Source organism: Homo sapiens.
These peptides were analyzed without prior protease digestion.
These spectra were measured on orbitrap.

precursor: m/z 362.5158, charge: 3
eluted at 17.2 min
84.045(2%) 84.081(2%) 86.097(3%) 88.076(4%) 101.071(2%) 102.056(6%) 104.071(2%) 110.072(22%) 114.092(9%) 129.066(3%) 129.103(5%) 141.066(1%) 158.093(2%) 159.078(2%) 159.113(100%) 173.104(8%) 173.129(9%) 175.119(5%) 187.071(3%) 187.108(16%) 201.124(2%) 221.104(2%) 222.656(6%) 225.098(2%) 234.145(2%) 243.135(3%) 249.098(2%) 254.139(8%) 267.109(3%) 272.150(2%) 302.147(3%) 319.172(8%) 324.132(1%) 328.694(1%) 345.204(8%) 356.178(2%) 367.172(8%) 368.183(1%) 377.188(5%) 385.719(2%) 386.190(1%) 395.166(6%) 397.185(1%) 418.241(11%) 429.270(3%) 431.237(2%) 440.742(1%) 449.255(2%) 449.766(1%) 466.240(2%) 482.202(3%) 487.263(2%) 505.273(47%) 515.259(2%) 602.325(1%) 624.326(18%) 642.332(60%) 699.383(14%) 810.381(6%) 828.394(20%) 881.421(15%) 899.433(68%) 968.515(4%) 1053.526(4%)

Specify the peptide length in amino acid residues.
Peptide length = 11 residues.

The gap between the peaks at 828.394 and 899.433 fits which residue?
The gap is 71.039, which matches alanine (A), residue mass 71.037.

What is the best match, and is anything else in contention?
* SVAGEHSVSGR: 99%

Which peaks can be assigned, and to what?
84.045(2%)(Imm-E-H2O) 84.081(2%)(none) 86.097(3%)(none) 88.076(4%)(none) 101.071(2%)(internal AG-CO) 102.056(6%)(Imm-E) 104.071(2%)(none) 110.072(22%)(Imm-H) 114.092(9%)(none) 129.066(3%)(internal AG) 129.103(5%)(none) 141.066(1%)(none) 158.093(2%)(y1-NH3) 159.078(2%)(internal GE-CO) 159.113(100%)(a2) 173.104(8%)(none) 173.129(9%)(none) 175.119(5%)(y1) 187.071(3%)(internal GE) 187.108(16%)(b2) 201.124(2%)(none) 221.104(2%)(none) 222.656(6%)(none) 225.098(2%)(internal HS) 234.145(2%)(none) 243.135(3%)(none) 249.098(2%)(internal EH-H2O) 254.139(8%)(none) 267.109(3%)(internal EH) 272.150(2%)(none) 302.147(3%)(y3-NH3) 319.172(8%)(y3) 324.132(1%)(internal GEH) 328.694(1%)(none) 345.204(8%)(none) 356.178(2%)(none) 367.172(8%)(none) 368.183(1%)(none) 377.188(5%)(y7-H2O++) 385.719(2%)(none) 386.190(1%)(y7++) 395.166(6%)(internal AGEH) 397.185(1%)(none) 418.241(11%)(y4) 429.270(3%)(none) 431.237(2%)(none) 440.742(1%)(none) 449.255(2%)(none) 449.766(1%)(none) 466.240(2%)(none) 482.202(3%)(none) 487.263(2%)(y5-H2O) 505.273(47%)(y5) 515.259(2%)(none) 602.325(1%)(none) 624.326(18%)(y6-H2O) 642.332(60%)(y6) 699.383(14%)(none) 810.381(6%)(y8-H2O) 828.394(20%)(y8) 881.421(15%)(y9-H2O) 899.433(68%)(y9) 968.515(4%)(none) 1053.526(4%)(none)

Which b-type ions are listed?
b2.

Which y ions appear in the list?
y1, y3, y4, y5, y6, y7, y8 and y9.

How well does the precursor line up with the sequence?
With a calculated m/z of 362.5160, the error comes to -0.5 ppm.

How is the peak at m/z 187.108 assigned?
That's b2 at m/z 187.108, in other words the first 2 residues (SV), charge 1+.